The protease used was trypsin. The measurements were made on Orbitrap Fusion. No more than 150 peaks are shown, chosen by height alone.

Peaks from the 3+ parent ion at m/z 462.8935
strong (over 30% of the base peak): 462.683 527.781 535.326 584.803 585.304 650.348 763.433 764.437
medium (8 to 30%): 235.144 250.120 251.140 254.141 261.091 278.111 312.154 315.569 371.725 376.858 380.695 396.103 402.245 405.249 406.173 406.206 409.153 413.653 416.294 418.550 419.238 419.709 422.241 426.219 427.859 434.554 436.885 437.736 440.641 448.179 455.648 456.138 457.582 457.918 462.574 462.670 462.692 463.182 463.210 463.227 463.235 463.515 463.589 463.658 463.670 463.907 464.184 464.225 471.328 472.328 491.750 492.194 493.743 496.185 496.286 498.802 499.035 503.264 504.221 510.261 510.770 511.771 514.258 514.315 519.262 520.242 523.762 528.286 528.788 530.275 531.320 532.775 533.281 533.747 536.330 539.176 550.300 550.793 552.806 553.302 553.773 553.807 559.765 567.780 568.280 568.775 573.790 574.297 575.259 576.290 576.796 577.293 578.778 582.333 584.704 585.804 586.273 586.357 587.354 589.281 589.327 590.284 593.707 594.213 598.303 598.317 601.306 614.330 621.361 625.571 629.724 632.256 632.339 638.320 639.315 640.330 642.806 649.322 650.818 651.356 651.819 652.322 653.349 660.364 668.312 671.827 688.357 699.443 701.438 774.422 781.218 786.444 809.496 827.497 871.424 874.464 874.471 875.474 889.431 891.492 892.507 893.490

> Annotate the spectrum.
| m/z | ion |
|---|---|
| 422.241 | y3 |
| 535.326 | y4 |
| 650.348 | y5 |
| 763.433 | y6 |
| 891.492 | y7 |
| 527.781 | y8^2+ |
| 584.803 | y9^2+ |
| 496.185 | b4 |
| 471.328 | y4-CH4SO |
| 586.357 | y5-CH4SO |
| 632.339 | y5-H2O |
| 827.497 | y7-CH4SO |
| 874.471 | y7-NH3 |
| 437.736 | y7-NH3^2+ |
| 519.262 | y8-NH3^2+ |
| 552.806 | y9-CH4SO^2+ |
| 576.290 | y9-NH3^2+ |
| 406.173 | int(NYQ) |
| 409.153 | int(MNY) |
| 528.286 | y8^2+ 13C |
| 528.788 | y8^2+ 13C2 |
| 536.330 | y4 13C |
| 553.302 | y9-CH4SO^2+ 13C |
| 553.807 | y9-CH4SO^2+ 13C2 |
| 576.796 | y9-NH3^2+ 13C |
| 577.293 | y9-NH3^2+ 13C2 |
| 585.304 | y9^2+ 13C |
| 585.804 | y9^2+ 13C2 |
| 651.356 | y5 13C |
| 764.437 | y6 13C |

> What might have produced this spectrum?
SMNYQLDLM(ox)KK
Match probability: 99%